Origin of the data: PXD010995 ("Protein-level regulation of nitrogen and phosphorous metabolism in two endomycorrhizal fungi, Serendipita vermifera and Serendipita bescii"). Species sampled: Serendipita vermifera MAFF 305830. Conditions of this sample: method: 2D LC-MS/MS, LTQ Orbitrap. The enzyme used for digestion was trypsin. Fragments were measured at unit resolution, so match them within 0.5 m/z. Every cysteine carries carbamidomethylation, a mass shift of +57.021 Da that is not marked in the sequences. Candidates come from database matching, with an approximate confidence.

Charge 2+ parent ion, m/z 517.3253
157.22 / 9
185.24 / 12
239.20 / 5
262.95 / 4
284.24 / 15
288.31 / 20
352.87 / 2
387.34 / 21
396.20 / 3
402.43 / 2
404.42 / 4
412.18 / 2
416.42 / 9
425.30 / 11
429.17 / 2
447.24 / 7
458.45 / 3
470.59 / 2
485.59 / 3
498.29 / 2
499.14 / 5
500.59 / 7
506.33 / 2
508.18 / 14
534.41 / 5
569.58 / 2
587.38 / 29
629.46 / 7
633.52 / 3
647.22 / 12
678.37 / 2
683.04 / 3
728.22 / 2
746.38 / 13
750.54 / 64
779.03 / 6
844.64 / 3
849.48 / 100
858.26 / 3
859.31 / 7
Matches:
1. AYVITVVLR - 0.95
Theoretical neutral mass: 1032.6332 Da; Explained intensity: 31%; Cleavages seen: 3 of 8; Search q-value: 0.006; Protein: Uncharacterized protein (M408DRAFT_37017, A0A0C3BIM7); Protein's organism: Serendipita vermifera; Order taken from the database: A1-I4, T5-V6, L8-R9
Explained peaks: y1-H2O at 157.22 | y2 at 288.31 | y3 at 387.34 | b4-H2O at 429.17 | b4 at 447.24 | parent-H2O++ at 508.18 | y5 at 587.38 | b6-H2O at 629.46 | b6 at 647.22 | b7 at 746.38